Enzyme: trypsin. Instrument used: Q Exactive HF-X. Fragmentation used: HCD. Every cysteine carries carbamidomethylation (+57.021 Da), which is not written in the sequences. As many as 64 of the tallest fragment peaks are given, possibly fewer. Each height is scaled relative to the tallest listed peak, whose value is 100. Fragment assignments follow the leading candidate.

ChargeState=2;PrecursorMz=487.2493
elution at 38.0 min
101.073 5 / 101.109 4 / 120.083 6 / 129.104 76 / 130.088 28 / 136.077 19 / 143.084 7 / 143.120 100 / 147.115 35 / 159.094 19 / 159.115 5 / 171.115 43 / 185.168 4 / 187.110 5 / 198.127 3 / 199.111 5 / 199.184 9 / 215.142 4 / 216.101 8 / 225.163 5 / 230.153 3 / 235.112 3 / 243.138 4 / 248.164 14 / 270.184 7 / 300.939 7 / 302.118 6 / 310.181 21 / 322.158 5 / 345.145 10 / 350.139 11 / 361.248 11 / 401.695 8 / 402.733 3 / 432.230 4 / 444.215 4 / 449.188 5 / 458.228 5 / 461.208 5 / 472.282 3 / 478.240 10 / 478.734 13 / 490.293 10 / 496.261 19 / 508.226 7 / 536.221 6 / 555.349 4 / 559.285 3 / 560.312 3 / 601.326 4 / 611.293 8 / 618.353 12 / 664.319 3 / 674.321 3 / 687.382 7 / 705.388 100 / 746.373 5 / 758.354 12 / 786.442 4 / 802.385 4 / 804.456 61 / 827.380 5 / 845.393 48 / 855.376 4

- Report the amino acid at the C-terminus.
  K, that is, lysine.

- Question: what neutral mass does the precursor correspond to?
  972.484 Da, found by subtracting 1.00728 from the m/z and multiplying the difference by 2.

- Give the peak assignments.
  m/z 129.104: y1-H2O
m/z 845.393: y6
m/z 147.115: y1
m/z 130.088: y1-NH3
m/z 310.181: y2
m/z 159.094: W immonium
m/z 136.077: Y immonium
m/z 496.261: y3
m/z 478.734: precursor-NH3^2
m/z 758.354: y5
m/z 350.139: int(SFD)
m/z 478.240: precursor-H2O^2
m/z 611.293: y4
m/z 536.221: int(SFDW)
m/z 120.083: F immonium
m/z 827.380: b6
m/z 461.208: b4-NH3
m/z 449.188: int(FDW)
m/z 199.111: b2-NH3
m/z 101.109: a1
m/z 198.127: b2-H2O
m/z 664.319: b5

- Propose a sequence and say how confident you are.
  KSFDWYK [0.99]

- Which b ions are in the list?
  b5 and b6.

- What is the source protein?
  6-phospho-beta-glucosidase (CKN69_03285, A0A7Z8CZU3, Carnobacterium divergens), residues 462 to 468 (other genes whose proteins hold it: 5).